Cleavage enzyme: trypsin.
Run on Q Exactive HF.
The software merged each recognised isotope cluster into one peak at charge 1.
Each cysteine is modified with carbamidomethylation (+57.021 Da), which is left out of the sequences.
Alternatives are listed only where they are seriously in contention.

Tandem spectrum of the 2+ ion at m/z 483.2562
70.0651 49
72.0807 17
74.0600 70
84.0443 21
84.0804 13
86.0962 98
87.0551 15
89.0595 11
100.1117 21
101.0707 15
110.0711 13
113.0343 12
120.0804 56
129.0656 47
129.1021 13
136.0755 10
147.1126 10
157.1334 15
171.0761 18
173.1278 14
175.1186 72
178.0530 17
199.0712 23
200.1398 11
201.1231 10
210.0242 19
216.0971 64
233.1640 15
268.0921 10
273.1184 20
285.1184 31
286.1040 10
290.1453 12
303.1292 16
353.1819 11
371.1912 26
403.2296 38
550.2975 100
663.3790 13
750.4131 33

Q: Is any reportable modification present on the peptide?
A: None.

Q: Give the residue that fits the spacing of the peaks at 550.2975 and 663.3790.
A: The spacing comes out at 113.0815. That corresponds to leucine or isoleucine (L/I), residue mass 113.0841.

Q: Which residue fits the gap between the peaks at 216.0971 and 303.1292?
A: Subtraction gives 87.0321, which matches the residue mass of serine (S) (87.0320).

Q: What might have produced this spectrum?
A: {"TNSLFIDR": "99%"}

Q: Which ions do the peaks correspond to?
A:
- 175.1186: y1
- 290.1453: y2
- 403.2296: y3
- 550.2975: y4
- 663.3790: y5
- 750.4131: y6
- 216.0971: b2
- 303.1292: b3
- 273.1184: y2-NH3
- 199.0712: b2-NH3
- 285.1184: b3-H2O
- 286.1040: b3-NH3
- 74.0600: a1
- 173.1278: SL-CO internal
- 201.1231: SL internal
- 86.0962: Imm-L/I
- 87.0551: Imm-N
- 120.0804: Imm-F

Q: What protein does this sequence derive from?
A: Tektin-4 (Tekt4, Q149S1), residues 420 to 427.

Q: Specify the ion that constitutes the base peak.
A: Ion y4 is the peak at m/z 550.2975: the last 4 residues (FIDR), charge 1+.